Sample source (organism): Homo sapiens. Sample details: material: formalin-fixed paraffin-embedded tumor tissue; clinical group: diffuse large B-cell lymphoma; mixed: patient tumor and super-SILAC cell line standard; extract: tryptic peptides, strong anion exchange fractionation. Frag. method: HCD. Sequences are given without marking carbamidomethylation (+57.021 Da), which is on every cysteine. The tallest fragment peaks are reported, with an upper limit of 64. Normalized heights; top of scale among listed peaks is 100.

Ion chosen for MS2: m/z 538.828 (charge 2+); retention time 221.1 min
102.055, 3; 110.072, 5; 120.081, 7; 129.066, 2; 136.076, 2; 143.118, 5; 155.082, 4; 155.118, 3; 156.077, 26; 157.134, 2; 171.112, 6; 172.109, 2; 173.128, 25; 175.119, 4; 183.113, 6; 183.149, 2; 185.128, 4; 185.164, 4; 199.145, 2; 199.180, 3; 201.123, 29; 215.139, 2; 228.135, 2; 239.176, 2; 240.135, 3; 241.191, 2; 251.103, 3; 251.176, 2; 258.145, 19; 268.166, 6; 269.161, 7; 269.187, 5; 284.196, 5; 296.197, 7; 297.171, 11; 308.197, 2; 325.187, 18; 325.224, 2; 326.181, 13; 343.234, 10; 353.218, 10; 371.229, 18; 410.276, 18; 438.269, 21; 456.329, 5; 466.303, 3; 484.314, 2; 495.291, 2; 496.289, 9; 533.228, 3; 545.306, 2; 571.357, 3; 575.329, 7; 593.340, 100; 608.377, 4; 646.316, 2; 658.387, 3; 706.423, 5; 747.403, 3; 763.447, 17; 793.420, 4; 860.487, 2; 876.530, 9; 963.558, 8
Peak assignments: 156.077 = y1; 269.161 = y2; 326.181 = y3; 496.289 = y5; 593.340 = y6; 297.171 = y6(2+); 706.423 = y7; 763.447 = y8; 876.530 = y9; 963.558 = y10; 201.123 = b2; 371.229 = b4; 484.314 = b5; 183.113 = b2-H2O; 296.197 = b3-H2O; 353.218 = b4-H2O; 466.303 = b5-H2O; 173.128 = a2; 343.234 = a4; 143.118 = internal LG-CO; 155.082 = internal PG; 171.112 = internal LG; 228.135 = internal GLG; 240.135 = internal SLG-H2O; 258.145 = internal SLG; 268.166 = internal GLP; 284.196 = internal LGL; 325.187 = internal GLPG; 438.269 = internal PGLGI; 110.072 = imm. H
Possible identities:
#1 LSLGLPGLGIH - secure, 99%
Elemental formula: C50H85N13O13; Calculated mass: 1075.6390 Da; Backbone bonds with an ion: 9 of 10; From protein: B-lymphocyte antigen CD19 (CD19, P15391)